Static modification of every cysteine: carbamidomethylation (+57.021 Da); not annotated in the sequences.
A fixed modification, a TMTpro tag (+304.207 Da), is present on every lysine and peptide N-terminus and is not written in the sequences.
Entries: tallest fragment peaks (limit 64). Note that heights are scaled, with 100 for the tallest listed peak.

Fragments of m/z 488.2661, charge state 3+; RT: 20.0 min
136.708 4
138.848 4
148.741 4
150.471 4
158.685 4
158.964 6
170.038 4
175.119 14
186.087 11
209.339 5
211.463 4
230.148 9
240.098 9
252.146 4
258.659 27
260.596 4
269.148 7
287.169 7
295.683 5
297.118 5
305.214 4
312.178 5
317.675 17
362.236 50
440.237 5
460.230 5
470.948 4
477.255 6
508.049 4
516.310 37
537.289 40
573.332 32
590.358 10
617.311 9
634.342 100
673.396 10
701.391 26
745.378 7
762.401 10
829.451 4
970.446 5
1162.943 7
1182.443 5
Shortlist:
- GPGGQQPPQHR 99%
Modifications: only the fixed ones; Elemental formula: C56[13C]7H100N20[15N]2O18; Calculated monoisotopic mass: 1461.7761 Da; Backbone bonds with an ion: 9 of 10; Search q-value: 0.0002; Measured neutral mass: 1461.776 Da
Ions assigned:
634.342 y(5)
362.236 b(1)
537.289 y(4)
516.310 b(3)
573.332 b(4)
701.391 b(5)
317.675 y(5)(2+)
175.119 y(1)
186.087 int(GQ)
762.401 y(6)
673.396 a(5)
617.311 y(5)-NH3
745.378 y(6)-NH3
269.148 y(4)(2+)
440.237 y(3)
460.230 int(PPQH)
312.178 y(2)
829.451 b(6)
305.214 cleaved tag

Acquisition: Sample: Rattus norvegicus. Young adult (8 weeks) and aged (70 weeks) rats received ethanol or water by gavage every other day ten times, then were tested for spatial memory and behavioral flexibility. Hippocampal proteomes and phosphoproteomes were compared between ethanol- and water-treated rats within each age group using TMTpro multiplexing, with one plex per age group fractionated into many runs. The sample: material: hippocampus; time: young adult (8 weeks old at start); tmt mix: ethanol gavage and water gavage rats; fraction: 17. The proteins underwent trypsin digestion. These spectra were measured on Q Exactive HF.